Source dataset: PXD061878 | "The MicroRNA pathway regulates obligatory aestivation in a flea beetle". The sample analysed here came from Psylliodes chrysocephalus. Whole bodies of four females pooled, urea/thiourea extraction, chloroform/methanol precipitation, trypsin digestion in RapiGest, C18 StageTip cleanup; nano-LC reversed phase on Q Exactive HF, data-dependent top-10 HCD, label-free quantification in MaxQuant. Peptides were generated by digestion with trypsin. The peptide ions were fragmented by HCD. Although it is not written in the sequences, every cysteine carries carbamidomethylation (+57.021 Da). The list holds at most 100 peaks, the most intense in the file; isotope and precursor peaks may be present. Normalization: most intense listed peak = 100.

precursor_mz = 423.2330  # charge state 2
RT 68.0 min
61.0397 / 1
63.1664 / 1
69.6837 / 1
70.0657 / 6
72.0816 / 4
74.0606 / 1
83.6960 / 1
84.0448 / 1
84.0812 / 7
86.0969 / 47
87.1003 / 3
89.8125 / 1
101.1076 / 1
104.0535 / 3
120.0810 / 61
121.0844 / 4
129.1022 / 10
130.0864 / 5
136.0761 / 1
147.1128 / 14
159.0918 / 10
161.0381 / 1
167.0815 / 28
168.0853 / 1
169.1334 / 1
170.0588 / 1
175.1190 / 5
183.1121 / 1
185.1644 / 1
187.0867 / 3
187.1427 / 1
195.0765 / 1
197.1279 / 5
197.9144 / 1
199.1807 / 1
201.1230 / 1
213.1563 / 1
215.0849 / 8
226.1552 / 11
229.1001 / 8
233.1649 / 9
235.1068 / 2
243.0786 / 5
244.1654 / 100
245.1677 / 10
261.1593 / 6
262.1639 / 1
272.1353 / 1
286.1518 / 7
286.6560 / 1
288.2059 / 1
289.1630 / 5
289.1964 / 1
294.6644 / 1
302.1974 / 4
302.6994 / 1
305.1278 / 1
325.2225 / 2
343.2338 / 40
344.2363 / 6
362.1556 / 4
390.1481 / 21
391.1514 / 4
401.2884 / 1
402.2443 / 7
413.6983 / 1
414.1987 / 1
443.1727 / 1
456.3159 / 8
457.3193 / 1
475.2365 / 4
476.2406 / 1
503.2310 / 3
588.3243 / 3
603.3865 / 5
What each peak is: 147.11 (y1), 244.17 (y2), 343.23 (y3), 456.32 (y4), 603.39 (y5), 302.20 (y5^2), 243.08 (b2), 390.15 (b3), 503.23 (b4), 129.10 (y1-18), 130.09 (y1-17), 226.16 (y2-18), 325.22 (y3-18), 84.04 (a1), 215.08 (a2), 362.16 (a3), 475.24 (a4), 169.13 (VP-28 internal), 197.13 (VP internal), 233.16 (FL-28 internal), 261.16 (FL internal), 70.07 (imm. P), 72.08 (imm. V), 84.08 (imm. K-17), 86.10 (imm. L/I), 101.11 (imm. K), 104.05 (imm. M), 120.08 (imm. F), 87.10 (imm. L/I iso1), 121.08 (imm. F iso1), 245.17 (y2 iso1), 262.16 (FL internal iso1), 302.70 (y5^2 iso1), 344.24 (y3 iso1), 391.15 (b3 iso1), 457.32 (y4 iso1), 476.24 (a4 iso1)
Interpretation: [Gln->pyro-Glu]-QMFLVPK
Conf.: very strong
Calculated monoisotopic mass: 844.4517 Da
Neutral mass: 844.451 Da